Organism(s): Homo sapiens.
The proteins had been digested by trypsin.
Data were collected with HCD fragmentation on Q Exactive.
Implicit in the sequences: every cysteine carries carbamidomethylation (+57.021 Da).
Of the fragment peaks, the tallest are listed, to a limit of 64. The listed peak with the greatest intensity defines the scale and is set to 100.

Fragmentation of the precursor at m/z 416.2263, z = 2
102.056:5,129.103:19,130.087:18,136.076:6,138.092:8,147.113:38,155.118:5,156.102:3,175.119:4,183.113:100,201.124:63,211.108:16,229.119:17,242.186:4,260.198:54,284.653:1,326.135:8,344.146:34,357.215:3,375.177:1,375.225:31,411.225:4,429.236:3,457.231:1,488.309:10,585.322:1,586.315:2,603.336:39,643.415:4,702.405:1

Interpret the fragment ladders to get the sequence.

Precursor m/z 416.2263 at 2+ works out to 830.438 Da neutral mass.

y ladder, read from the C-terminal end, beginning with water plus a proton (19.018):
y1 147.113: +128.095 = K
y2 260.198: +113.085 = L/I
y3 375.225: +115.027 = D
y4 488.309: +113.084 = L/I
y5 603.336: +115.027 = D
y6 702.405: +99.069 = V
From the final y ion to the full peptide (MH+): 129.04 = E

We read the b series from the N-terminus, starting from a proton (1.007):
b2 229.119: +228.112 = perhaps D + L/I, or E + V, or M + P (order unknown)
b3 344.146: +115.027 = D
b4 457.231: +113.085 = L/I
Last b ion to MH+ minus water: 356.20 = an open gap

So the match is EVDIDIK, and its mass works out to 830.439 Da. Telling L from I takes more than these masses.

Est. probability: 0.99
Ions assigned:
102.056: a1+
129.103: y1-H2O+
130.087: y1-NH3+
147.113: y1+
201.124: a2+
211.108: b2-H2O+
229.119: b2+
242.186: y2-H2O+
260.198: y2+
326.135: b3-H2O+
344.146: b3+
357.215: y3-H2O+
375.225: y3+
429.236: a4+
457.231: b4+
488.309: y4+
585.322: y5-H2O+
586.315: y5-NH3+
603.336: y5+
702.405: y6+